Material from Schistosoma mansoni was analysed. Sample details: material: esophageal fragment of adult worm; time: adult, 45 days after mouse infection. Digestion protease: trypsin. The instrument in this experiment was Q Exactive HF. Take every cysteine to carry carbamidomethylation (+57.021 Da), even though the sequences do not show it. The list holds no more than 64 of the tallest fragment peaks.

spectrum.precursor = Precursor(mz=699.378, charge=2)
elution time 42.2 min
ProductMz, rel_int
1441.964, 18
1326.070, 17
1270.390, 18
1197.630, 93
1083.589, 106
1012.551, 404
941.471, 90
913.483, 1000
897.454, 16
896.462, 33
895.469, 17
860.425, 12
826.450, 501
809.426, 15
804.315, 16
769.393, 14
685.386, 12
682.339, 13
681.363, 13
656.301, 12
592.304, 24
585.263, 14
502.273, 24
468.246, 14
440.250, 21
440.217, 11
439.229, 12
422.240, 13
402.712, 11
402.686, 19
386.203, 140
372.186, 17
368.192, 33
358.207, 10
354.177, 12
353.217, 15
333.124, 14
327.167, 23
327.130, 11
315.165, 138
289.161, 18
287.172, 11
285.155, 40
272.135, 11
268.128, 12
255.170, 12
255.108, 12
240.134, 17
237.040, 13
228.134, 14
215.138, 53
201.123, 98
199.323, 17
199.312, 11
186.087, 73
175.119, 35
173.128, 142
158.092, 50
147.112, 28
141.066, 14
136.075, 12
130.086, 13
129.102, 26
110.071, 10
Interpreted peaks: 175.119 -> y1 +R; 289.161 -> y2 +N; 502.273 -> y4 +NV; 826.450 -> y7 +PNL; 913.483 -> y8 +S; 1012.551 -> y9 +V; 1083.589 -> y10 +A; 1197.630 -> y11 +N; 201.123 -> b2 +SL; 315.165 -> b3 +N; 386.203 -> b4 +A; 158.092 -> y1-17; 272.135 -> y2-17; 809.426 -> y7-17; 895.469 -> y8-18; 896.462 -> y8-17; 368.192 -> b4-18; 468.246 -> b5-17; 173.128 -> a2; 287.172 -> a3; 358.207 -> a4; 186.087 -> NA internal; 228.134 -> LN internal; 285.155 -> NAV internal; 372.186 -> NAVS internal; 439.229 -> PNLN internal
Top candidate: SLNAVSPNLNVNR - 0.99
PTMs: none | Formula: C58H100N20O20 | Monoisotopic mass: 1396.7423 Da | Intensity explained: 82% | Bond coverage: 8 of 12 | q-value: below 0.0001 | Precursor neutral mass: 1396.741 Da | Residues whose order the peaks leave open: S1-L2, P7-L9, N10-V11